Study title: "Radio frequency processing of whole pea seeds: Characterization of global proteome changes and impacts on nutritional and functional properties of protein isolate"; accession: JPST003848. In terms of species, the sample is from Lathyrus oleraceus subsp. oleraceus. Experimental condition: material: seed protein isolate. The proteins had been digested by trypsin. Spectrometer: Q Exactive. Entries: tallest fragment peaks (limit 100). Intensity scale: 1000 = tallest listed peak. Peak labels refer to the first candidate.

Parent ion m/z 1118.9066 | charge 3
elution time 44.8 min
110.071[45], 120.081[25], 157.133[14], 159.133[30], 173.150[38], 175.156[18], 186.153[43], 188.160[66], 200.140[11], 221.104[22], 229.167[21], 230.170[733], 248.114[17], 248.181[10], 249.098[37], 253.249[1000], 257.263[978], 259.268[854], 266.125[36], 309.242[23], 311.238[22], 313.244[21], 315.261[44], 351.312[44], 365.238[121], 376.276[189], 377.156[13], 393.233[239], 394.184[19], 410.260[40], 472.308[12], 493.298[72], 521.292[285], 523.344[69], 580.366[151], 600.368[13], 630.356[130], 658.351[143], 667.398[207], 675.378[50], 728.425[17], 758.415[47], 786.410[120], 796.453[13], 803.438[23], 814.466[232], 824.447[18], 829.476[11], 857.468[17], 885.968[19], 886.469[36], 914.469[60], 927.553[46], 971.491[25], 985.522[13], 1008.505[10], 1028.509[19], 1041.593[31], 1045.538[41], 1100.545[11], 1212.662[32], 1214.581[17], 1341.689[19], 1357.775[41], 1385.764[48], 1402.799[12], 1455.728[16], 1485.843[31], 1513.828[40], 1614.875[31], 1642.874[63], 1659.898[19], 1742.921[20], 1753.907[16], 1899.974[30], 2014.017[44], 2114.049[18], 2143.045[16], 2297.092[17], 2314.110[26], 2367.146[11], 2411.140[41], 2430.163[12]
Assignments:
376.276  y1
523.344  y2
580.366  y3
667.398  y4
814.466  y5
927.553  y6
1041.593  y7
1212.662  y9
1341.689  y10
393.233  b1
521.292  b2
658.351  b3
786.410  b4
914.469  b5
971.491  b6
1028.509  b7
1385.764  b8
1513.828  b9
1642.874  b10
885.968  b11(2+)
1899.974  b12
2014.017  b13
2143.045  b14
1100.545  b15(2+)
2314.110  b16
1214.581  b17(2+)
796.453  y5-18
1753.907  b11-17
2297.092  b16-17
2411.140  b17-17
365.238  a1
493.298  a2
630.356  a3
758.415  a4
886.469  a5
1357.775  a8
1614.875  a10
394.184  internal QHQ
472.308  internal GGK(tmt)
600.368  internal QGGK(tmt)
110.071  Imm-H
120.081  Imm-F
230.170  intact tag
Matches:
  (tmt)-YQHQQGGK(tmt)QEQENEGNNIFSGFK(tmt) | firm, 99%
Mods: a TMT 6/10/11-plex tag on the N-terminus, a TMT 6/10/11-plex tag on K8 and a TMT 6/10/11-plex tag on K23 | Intensity explained: 49% | Measured neutral mass: 3353.698 Da | Order not shown by the fragments: none